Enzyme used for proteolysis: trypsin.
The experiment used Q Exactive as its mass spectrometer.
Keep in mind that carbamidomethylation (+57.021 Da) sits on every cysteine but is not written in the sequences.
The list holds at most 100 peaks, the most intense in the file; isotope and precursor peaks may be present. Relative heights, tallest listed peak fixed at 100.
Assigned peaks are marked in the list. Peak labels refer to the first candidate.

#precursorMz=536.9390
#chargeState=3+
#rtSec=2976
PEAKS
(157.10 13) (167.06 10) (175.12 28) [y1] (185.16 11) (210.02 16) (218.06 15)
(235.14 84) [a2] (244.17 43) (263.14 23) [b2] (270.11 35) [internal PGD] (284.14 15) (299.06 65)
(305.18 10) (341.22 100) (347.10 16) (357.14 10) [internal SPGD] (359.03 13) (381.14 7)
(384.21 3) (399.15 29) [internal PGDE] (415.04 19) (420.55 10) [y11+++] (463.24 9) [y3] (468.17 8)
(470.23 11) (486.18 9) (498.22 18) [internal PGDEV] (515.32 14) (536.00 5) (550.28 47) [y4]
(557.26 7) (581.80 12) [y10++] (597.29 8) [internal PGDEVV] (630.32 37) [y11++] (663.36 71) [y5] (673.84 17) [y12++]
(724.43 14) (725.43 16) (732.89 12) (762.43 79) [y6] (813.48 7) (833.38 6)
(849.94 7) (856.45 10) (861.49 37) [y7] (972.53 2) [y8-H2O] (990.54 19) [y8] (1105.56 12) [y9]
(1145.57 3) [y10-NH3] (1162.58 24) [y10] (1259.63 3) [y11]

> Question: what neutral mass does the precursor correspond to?
Using (m/z − 1.00728) × 3, the mass is 1607.795 Da.

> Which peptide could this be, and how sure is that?
VYSPGDEVVLSCKR
ID confidence: 99%
Could also be: none close